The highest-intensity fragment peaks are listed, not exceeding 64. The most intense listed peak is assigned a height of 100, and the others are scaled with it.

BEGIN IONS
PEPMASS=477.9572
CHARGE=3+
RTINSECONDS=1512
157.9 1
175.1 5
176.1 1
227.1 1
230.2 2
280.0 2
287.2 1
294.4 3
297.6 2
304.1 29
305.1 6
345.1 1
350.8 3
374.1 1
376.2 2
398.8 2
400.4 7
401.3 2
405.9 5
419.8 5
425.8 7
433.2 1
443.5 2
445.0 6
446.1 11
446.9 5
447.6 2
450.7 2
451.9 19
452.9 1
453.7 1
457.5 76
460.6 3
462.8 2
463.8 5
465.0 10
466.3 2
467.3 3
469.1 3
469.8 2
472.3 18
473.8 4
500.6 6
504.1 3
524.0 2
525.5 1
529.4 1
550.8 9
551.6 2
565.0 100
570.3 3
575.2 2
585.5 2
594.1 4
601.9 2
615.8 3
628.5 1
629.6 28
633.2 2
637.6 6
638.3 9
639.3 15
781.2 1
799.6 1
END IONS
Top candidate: (+229.16)-K(+229.16)LVEAEER
Match confidence: very high
Mods: a TMT 6/10/11-plex tag on the N-terminus and a TMT 6/10/11-plex tag on K1
Mass error: -0.1 ppm
Share of listed intensity explained: 42%
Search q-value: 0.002
Order not shown by the fragments: K1-E4
Ion assignments: y1+ (175.1), y2+ (304.1), b4++ (465.0), parent-H2O+++ (472.3), b5++ (500.6), y4+ (504.1), b6++ (565.0), b7++ (629.6)

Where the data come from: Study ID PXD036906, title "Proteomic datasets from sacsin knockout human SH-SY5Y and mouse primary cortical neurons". Sample origin: Mus musculus. The peptides come from proteins digested with trypsin. The experiment used CID for fragmentation. Fragment m/z values are accurate only to about 0.5.